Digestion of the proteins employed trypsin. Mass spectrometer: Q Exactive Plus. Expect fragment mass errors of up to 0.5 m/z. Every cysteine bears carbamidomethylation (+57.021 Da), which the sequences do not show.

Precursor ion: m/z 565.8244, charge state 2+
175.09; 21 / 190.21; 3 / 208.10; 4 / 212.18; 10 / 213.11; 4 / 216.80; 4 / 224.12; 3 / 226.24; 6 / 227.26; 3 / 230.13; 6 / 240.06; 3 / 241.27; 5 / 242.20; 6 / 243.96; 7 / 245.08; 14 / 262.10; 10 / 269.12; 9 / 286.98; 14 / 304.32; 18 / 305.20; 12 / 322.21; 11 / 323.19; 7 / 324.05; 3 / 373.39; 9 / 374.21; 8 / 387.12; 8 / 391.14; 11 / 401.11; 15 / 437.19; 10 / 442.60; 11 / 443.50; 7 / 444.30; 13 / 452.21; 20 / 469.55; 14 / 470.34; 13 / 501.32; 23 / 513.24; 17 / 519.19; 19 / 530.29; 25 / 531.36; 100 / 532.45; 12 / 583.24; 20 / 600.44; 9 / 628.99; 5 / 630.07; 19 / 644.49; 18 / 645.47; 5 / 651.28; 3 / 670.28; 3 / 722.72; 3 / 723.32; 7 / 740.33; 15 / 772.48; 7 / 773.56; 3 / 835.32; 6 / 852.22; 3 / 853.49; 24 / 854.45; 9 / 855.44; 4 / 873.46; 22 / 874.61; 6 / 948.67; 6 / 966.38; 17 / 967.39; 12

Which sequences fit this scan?
QETQLSALLK
Probability: 99%

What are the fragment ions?
373.39 y3+; 444.30 y4+; 531.36 y5+; 644.49 y6+; 772.48 y7+; 873.46 y8+; 437.19 y8++; 600.44 b5+; 242.20 y2-H2O+; 513.24 y5-H2O+; 240.06 b2-H2O+; 241.27 b2-NH3+; 583.24 b5-NH3+; 670.28 b6-NH3+; 740.33 b7-H2O+; 853.49 b8-H2O+; 966.38 b9-H2O+; 230.13 a2+; 532.45 y5+ isotope; 645.47 y6+ isotope; 773.56 y7+ isotope; 874.61 y8+ isotope; 967.39 b9-H2O+ isotope

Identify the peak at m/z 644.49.
The peak at m/z 644.49 is the ion y6+, which here means the last 6 residues (LSALLK), charge 1+.

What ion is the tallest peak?
The ion y5+ accounts for m/z 531.36: the last 5 residues (SALLK), charge 1+.

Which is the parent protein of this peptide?
Replication restart protein PriA (priA, P94461), residues 769 to 778.